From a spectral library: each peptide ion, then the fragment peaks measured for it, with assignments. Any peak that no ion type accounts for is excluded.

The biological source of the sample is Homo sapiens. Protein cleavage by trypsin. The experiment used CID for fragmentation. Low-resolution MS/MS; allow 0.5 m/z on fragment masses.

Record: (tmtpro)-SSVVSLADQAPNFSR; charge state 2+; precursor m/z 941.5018
451.5	252	a2
479.4	114	b2
550.5	104	a3
578.5	215	b3
620.5	277	y5
621.6	117	y5 isotope
659.6	115	b4-H2O
677.6	293	b4
691.5	143	y6
764.6	175	b5
802.5	151	y7-NH3
819.6	999	y7
820.6	119	y7 isotope
859.8	188	b6-H2O
877.8	227	b6
932.9	326	precursor-H2O++
1005.6	258	y9
1063.9	714	b8
1118.9	163	y10
1191.9	137	b9
1205.9	371	y11
1263.0	342	b10
1304.9	285	y12
1491.1	138	y14
Confidence: 99%

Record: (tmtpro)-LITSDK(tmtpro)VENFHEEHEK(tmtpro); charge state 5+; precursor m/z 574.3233
451.4	248	y1
531.5	443	b2
532.4	75	b2 isotope
632.5	179	b3
634.0	999	b6++
683.7	327	b7++
687.6	919	y8++
717.4	358	y3
718.3	94	y3 isotope
746.5	360	y13+++
748.0	71	b8++
752.2	850	y9++
801.4	66	y10++
834.6	78	b5
Confidence: 99%